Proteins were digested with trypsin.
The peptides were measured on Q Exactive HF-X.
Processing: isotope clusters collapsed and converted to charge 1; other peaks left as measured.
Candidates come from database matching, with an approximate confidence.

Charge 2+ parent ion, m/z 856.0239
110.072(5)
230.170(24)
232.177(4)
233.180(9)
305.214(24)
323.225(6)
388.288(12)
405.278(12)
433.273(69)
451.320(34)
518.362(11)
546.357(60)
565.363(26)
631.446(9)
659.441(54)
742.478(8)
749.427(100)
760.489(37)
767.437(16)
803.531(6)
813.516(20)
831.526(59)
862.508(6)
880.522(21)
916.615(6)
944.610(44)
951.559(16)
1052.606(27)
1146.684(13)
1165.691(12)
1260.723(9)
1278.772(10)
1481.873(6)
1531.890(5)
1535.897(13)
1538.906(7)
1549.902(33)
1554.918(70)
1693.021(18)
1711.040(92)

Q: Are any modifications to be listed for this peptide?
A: Yes. To report: a TMTpro tag on the N-terminus, oxidation on W7 and a TMTpro tag on K9.

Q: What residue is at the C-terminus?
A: Lysine, K.

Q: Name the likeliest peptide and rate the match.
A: [TMTpro]-QLITALW[Oxidation]NK[TMTpro]
Est. probability: 90%

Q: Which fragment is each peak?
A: 305.214 = tag ion, 405.278 = a1, 433.273 = b1, 451.320 = y1, 518.362 = a2, 546.357 = b2, 565.363 = y2, 631.446 = a3, 659.441 = b3, 742.478 = b4-H2O, 749.427 = y3-H2O, 760.489 = b4, 767.437 = y3, 803.531 = a5, 813.516 = b5-H2O, 831.526 = b5, 862.508 = y4-H2O, 880.522 = y4, 916.615 = a6, 944.610 = b6, 951.559 = y5, 1052.606 = y6, 1146.684 = b7, 1165.691 = y7, 1260.723 = b8, 1278.772 = y8, 1711.040 = precursor